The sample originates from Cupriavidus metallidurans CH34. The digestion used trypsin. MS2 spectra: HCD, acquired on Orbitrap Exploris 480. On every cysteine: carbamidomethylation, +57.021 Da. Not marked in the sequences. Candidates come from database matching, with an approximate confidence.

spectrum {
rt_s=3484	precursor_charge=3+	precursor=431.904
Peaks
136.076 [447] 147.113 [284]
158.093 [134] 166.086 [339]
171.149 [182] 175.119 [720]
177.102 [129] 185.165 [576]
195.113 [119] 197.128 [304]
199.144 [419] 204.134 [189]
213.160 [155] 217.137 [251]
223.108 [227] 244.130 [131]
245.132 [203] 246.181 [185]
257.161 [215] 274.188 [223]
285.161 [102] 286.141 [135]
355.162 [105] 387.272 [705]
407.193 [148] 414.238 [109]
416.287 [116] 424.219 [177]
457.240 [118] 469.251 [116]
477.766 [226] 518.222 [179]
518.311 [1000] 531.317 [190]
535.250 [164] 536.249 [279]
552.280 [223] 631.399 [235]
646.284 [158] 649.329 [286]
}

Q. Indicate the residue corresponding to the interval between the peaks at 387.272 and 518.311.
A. The residue mass of methionine (M) is 131.040, which matches the gap of 131.039.

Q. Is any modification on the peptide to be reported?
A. No reportable modification.

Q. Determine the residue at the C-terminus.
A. Arginine, written R.

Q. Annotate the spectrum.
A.
ion	m/z
y1 +R	175.119
y2 +V	274.188
y3 +I	387.272
y4 +M	518.311
y5 +L	631.399
b2 +KD	244.130
b3 +Y	407.193
b4 +Q	535.250
y1-NH3	158.093
y2-NH3	257.161
b4-NH3	518.222
b5-NH3	646.284
int. IV-CO	185.165
int. IV	213.160
int. LM-CO	217.137
int. LM	245.132
immonium Y	136.076

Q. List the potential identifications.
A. KDYQQLMIVR
Reliability: 0.99

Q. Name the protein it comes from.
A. Pantothenate synthetase (panC, Q1LJM9), residues 146 to 155.